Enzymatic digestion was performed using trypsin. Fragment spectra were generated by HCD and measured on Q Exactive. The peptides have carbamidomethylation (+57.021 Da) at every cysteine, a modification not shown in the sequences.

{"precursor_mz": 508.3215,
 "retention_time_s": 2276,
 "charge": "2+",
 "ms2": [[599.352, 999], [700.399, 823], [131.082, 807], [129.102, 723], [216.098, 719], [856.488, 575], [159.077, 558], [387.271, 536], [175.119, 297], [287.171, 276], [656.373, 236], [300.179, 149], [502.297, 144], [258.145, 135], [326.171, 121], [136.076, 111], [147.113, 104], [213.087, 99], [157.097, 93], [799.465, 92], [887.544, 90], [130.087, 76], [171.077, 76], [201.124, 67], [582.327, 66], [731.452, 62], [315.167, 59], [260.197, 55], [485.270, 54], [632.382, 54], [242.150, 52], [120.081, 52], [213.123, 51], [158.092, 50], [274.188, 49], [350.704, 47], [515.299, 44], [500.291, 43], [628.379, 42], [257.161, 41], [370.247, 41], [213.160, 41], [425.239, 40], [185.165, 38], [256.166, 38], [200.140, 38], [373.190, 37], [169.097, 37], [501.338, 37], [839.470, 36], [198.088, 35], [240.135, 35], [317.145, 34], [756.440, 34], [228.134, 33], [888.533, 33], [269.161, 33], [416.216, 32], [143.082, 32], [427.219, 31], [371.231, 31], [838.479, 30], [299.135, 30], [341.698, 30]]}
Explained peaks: 147.113 (y1 +K); 260.197 (y2 +I); 501.338 (y4 +LQ); 632.382 (y5 +M); 731.452 (y6 +V); 887.544 (y8 +GV); 515.299 (b5); 628.379 (b6 +L); 756.440 (b7 +Q); 129.102 (y1-H2O); 130.087 (y1-NH3); 370.247 (y3-H2O); 371.231 (y3-NH3); 169.097 (b2-NH3)
ID: KGVVMLQIK [probable]
Modified residues: none | Monoisotopic mass: 1014.6260 Da | Share of listed intensity explained: 15% | Bond coverage: 7 of 8 | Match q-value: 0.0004 | Measured neutral mass: 1014.628 Da | Stretches of unproven order: G2-V3
Probably mixed in: SAGVTPDLVR (2+, m/z 507.78): 159.077 (b2); 175.119 (y1); 216.098 (b3); 274.188 (y2); 315.167 (b4); 387.271 (y3); 416.216 (b5); 502.297 (y4); 599.352 (y5); 700.399 (y6); 799.465 (y7); 856.488 (y8)